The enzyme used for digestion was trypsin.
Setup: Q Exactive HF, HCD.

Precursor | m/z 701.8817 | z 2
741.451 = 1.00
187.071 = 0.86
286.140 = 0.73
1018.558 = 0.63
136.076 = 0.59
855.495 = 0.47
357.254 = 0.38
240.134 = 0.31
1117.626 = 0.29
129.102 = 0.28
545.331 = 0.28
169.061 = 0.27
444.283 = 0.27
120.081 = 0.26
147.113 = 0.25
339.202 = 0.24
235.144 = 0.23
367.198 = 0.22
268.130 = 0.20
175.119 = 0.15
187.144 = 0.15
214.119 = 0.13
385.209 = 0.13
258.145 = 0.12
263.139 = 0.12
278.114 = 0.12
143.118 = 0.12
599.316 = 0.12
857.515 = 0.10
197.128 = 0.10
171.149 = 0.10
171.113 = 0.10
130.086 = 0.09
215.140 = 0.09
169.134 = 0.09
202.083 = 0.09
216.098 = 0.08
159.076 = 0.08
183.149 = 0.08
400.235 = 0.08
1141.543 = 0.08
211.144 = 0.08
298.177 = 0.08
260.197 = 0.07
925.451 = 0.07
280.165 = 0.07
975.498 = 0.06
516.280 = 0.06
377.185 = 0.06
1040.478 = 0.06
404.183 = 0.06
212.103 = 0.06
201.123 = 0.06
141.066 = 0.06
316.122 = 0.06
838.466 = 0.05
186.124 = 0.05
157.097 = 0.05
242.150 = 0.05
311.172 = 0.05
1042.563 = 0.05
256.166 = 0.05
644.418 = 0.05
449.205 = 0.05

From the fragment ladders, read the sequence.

The precursor ion at m/z 701.8817 carries charge 2+, so its neutral mass is 1401.749 Da.

y series | from C-terminus | start H2O + H+ (19.018):
y1 147.113: +128.095 = K
y2 260.197: +113.084 = L/I
y3 357.254: +97.057 = P
y4 444.283: +87.029 = S
y5 545.331: +101.048 = T
y7 741.451: +196.120 = a gap (could be P + V, in either order)
y8 855.495: +114.044 = N
y9 1018.558: +163.063 = Y
y10 1117.626: +99.068 = V
How far from the last y ion to MH+? 285.13 = a gap (could be E + R, or V + W, in either order)

b series, N-terminal residue first, counted from a proton (1.007):
b(n) 187.071: +186.064 = a gap (could be W, or A + D, or E + G, in either order)
b(n) 286.140: +99.069 = V
b(n) 385.209: +99.069 = V

What the steps support is <186.064>VVYN<196.120>TSPLK; they leave the rest open. Read L as L or I.

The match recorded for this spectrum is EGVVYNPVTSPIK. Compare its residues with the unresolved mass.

EG weighs 186.064, for the gap of 186.064.
PV weighs 196.121, for the gap of 196.120.
Peptide mass: 1401.750 Da (calculated).

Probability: 0.99
Fragment annotation:
m/z 147.11: y1
m/z 260.20: y2
m/z 357.25: y3
m/z 444.28: y4
m/z 545.33: y5
m/z 741.45: y7
m/z 855.50: y8
m/z 1018.56: y9
m/z 1117.63: y10
m/z 187.07: b2
m/z 286.14: b3
m/z 385.21: b4
m/z 129.10: y1-H2O
m/z 130.09: y1-NH3
m/z 838.47: y8-NH3
m/z 169.06: b2-H2O
m/z 268.13: b3-H2O
m/z 367.20: b4-H2O
m/z 159.08: a2
m/z 258.15: a3
m/z 157.10: internal GV
m/z 169.13: internal PV-CO
m/z 183.15: internal PI-CO
m/z 197.13: internal PV
m/z 201.12: internal VT
m/z 211.14: internal PI
m/z 212.10: internal NP
m/z 235.14: internal VY-CO
m/z 256.17: internal GVV
m/z 263.14: internal VY
m/z 278.11: internal YN
m/z 280.17: internal PVT-H2O
m/z 298.18: internal PVT
m/z 311.17: internal NPV
m/z 377.19: internal VYN
m/z 136.08: imm Y